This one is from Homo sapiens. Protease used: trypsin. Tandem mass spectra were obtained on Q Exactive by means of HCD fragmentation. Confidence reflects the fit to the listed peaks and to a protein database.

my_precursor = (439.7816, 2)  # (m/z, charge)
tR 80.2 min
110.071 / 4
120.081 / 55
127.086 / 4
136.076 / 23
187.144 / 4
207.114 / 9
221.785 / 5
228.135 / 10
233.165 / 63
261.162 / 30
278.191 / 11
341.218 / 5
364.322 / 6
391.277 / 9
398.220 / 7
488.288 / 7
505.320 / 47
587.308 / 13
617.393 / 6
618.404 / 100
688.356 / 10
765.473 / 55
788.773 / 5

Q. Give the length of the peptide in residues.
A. 7 residues in total.

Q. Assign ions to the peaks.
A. 278.191 y2 +PR(+6); 391.277 y3 +L; 505.320 y4 +N; 618.404 y5 +I; 765.473 y6 +F; 261.162 b2 +IF; 488.288 b4 +IN; 233.165 a2; 228.135 internal IN; 341.218 internal INL; 120.081 Imm-F

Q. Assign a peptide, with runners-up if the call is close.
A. IFINLPR(+6)
Probability correct: 99%

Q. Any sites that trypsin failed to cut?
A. There are none.

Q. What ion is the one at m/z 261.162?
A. You are looking at b2 at m/z 261.162, which corresponds to the first 2 residues (IF), charge 1+.

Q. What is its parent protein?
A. Thioredoxin-like protein 1 (TXNL1, O43396), residues 196 to 202.

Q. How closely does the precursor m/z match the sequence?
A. The calculated m/z comes out at 439.7813, for an error of +0.6 ppm.